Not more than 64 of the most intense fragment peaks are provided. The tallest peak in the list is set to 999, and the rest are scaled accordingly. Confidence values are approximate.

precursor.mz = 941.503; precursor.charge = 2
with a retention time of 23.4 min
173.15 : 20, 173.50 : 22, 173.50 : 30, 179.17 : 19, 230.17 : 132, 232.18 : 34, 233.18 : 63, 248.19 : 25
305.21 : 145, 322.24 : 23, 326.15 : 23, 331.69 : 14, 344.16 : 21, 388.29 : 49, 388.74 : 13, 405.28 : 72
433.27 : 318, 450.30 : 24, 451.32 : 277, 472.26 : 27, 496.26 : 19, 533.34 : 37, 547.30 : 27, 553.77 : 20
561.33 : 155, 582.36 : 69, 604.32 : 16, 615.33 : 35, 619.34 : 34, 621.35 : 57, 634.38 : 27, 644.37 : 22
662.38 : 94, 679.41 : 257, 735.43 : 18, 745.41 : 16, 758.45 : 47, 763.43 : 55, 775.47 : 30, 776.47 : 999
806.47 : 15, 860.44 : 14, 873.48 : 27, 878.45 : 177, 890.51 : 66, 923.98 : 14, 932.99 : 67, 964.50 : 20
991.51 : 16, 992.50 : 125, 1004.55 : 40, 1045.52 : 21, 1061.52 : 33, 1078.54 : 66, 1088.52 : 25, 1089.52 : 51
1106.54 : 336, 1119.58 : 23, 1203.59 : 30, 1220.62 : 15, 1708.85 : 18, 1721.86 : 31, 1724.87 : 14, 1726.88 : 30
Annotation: 305.21 cleaved tag; 326.15 internal-PPM; 405.28 a1; 433.27 b1; 451.32 y1; 533.34 a2; 561.33 b2; 582.36 y2; 634.38 a3; 644.37 b3-18; 662.38 b3; 679.41 y3; 735.43 a4; 745.41 b4-18; 758.45 y4-18; 763.43 b4; 776.47 y4; 860.44 b5-18; 873.48 y5-17; 878.45 b5; 890.51 y5; 932.99 parent-17^2; 964.50 a6; 992.50 b6; 1004.55 y6; 1078.54 a7; 1088.52 b7-18; 1089.52 b7-17; 1106.54 b7; 1119.58 y7; 1203.59 b8; 1220.62 y8
Candidate: (tmtpro)-QQTTDNNPPMK(tmtpro)
P(correct): 0.99
Modifications: a TMTpro tag on the N-terminus and a TMTpro tag on K11 | Elemental formula: C67[13C]14H134N18[15N]4O26S | Calculated monoisotopic mass: 1880.9911 Da | Bond coverage: 10 of 10 | Stretches of unproven order: none

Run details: The sample was obtained from Rattus norvegicus. Sample details: material: whole brain. Protein digestion was performed with trypsin. How were the spectra acquired? On Orbitrap Fusion, using HCD.